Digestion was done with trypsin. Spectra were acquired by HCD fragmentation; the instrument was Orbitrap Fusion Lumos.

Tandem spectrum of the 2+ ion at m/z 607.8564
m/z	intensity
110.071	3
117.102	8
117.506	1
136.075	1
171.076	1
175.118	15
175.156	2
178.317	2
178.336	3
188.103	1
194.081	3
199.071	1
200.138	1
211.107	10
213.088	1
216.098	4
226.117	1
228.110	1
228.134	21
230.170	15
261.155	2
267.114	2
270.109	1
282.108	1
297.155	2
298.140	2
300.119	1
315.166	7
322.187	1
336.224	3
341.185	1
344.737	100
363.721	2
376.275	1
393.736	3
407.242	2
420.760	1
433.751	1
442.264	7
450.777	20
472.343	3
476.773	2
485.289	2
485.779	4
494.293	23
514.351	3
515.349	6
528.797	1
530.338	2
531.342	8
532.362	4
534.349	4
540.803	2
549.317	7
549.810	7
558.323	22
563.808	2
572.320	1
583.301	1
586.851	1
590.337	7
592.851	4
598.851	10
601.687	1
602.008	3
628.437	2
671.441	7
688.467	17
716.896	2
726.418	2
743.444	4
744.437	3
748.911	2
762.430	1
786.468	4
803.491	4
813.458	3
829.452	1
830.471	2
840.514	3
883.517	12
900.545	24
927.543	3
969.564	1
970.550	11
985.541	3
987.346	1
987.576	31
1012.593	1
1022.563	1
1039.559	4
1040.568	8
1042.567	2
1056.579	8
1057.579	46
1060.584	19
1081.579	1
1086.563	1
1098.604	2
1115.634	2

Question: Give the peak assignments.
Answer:
ion	m/z
y1 +R	175.118
y4 +GVK[TMT6plex]	688.467
y4++	344.737
y5 +D	803.491
y6 +P	900.545
y6++	450.777
y7 +S	987.576
y7++	494.293
y8 +Q	1115.634
y8++	558.323
b2 +VQ	228.134
b3 +S	315.166
y2-NH3	515.349
y4-NH3	671.441
y4-NH3++	336.224
y5-NH3	786.468
y5-NH3++	393.736
y6-NH3	883.517
y6-NH3++	442.264
y7-H2O	969.564
y7-NH3	970.550
y7-H2O++	485.289
y7-NH3++	485.779
y8-NH3	1098.604
y8-H2O++	549.317
y8-NH3++	549.810
b2-NH3	211.107
b3-H2O	297.155
b3-NH3	298.140
a2	200.138
prec-H2O++	598.851
int QS-CO	188.103
int PD	213.088
int QS	216.098
int PDG	270.109
int SPD-H2O	282.108
int SPD	300.119
int GVK[TMT6plex]	514.351
intact tag	230.170

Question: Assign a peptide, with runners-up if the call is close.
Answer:
* VQSPDGVK[TMT6plex]R - firm, 99%

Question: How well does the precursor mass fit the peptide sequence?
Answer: Calculated m/z 607.8564 implies an error of +0.1 ppm.

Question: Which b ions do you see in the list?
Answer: b2 and b3.

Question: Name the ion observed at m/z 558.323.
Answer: The annotation at m/z 558.323 is y8++, which stands for the last 8 residues (QSPDGVKR), charge 2+.

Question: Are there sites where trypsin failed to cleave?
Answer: Cleavage did not occur after K8; the total is 1.